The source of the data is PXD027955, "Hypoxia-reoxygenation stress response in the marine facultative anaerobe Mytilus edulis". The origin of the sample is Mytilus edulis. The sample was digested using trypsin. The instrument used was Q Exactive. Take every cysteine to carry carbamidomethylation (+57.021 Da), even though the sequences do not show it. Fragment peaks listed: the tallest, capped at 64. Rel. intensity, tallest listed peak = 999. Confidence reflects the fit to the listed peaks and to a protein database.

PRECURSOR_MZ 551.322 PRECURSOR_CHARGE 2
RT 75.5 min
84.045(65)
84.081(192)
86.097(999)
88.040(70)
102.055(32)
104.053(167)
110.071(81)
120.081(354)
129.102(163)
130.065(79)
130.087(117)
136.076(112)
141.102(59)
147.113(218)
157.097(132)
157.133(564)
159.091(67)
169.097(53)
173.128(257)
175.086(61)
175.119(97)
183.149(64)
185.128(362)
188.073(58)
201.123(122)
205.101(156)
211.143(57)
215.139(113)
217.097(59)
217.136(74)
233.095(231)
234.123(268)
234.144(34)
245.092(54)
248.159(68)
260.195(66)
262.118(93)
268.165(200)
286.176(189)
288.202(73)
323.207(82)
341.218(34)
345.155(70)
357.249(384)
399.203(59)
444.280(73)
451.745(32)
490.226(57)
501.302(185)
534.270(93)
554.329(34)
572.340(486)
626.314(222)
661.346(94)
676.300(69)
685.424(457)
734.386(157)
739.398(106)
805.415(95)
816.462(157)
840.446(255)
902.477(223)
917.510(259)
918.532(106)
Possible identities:
* ALTMIAGSPLK (prob. 0.99)
Mods: none | Molecular formula: C49H88N12O14S | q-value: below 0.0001 | Protein: CAND1 (MEDL_44298, A0A8S3TDR3) | Position in protein: 628-638 | Neutral mass: 1100.629 Da
Assignments: 86.097 = Imm-L/I | 157.133 = a2 | 572.340 = y6 | 685.424 = y7 | 357.249 = y3 | 185.128 = b2 | 917.510 = y9 | 233.095 = TM internal | 147.113 = y1 | 268.165 = b3-H2O | 84.081 = Imm-K-NH3 | 286.176 = b3 | 501.302 = y5 | 104.053 = Imm-M | 129.102 = y1-H2O | 816.462 = y8 | 205.101 = TM-CO internal | 130.087 = y1-NH3 | 215.139 = LT internal | 444.280 = y4 | 260.195 = y2 | 183.149 = PL-CO internal | 399.203 = b4-H2O | 211.143 = PL internal | 554.329 = y6-H2O